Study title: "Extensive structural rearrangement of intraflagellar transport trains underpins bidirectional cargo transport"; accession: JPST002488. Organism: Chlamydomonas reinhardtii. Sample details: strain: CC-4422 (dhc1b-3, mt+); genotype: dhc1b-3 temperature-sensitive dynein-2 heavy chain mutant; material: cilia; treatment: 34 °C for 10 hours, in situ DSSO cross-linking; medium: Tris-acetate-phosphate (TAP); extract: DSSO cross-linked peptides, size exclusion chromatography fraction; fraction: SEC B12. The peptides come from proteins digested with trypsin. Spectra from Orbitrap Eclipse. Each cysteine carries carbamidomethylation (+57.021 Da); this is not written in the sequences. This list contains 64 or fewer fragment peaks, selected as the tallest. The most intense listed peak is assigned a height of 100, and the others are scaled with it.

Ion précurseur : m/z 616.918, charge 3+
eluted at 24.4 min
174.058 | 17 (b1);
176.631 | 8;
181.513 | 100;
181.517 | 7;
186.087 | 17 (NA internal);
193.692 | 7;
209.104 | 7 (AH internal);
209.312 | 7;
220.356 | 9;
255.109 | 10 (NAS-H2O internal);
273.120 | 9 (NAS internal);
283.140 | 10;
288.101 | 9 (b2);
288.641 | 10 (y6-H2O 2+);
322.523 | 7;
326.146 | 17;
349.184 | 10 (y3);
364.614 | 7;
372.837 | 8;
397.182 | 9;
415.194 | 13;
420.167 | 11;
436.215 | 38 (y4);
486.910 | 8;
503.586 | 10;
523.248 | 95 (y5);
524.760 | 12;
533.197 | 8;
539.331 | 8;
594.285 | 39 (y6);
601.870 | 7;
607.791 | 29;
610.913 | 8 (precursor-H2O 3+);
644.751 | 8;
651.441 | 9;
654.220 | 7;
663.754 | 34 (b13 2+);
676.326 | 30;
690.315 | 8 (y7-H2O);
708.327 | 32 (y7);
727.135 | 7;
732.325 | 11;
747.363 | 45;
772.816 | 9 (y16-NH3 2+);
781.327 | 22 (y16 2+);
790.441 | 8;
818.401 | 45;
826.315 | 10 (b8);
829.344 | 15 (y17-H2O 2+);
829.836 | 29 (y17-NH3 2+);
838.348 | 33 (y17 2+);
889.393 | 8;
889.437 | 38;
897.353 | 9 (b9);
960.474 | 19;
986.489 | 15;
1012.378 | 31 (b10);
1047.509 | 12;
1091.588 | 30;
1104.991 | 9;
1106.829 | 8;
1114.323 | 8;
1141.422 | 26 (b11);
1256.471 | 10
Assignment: (ac)-MNGSAHADADENASSSSR (prob. 99%)
Theoretical neutral mass: 1847.7340 Da
Share of listed intensity explained: 46%
From protein: Phosphodiesterase (CHLRE_13g603000v5, A0A2K3D180)
Protein's organism: Chlamydomonas reinhardtii
Precursor neutral mass: 1847.732 Da
Residues whose order the peaks leave open: G3-D8, S16-R18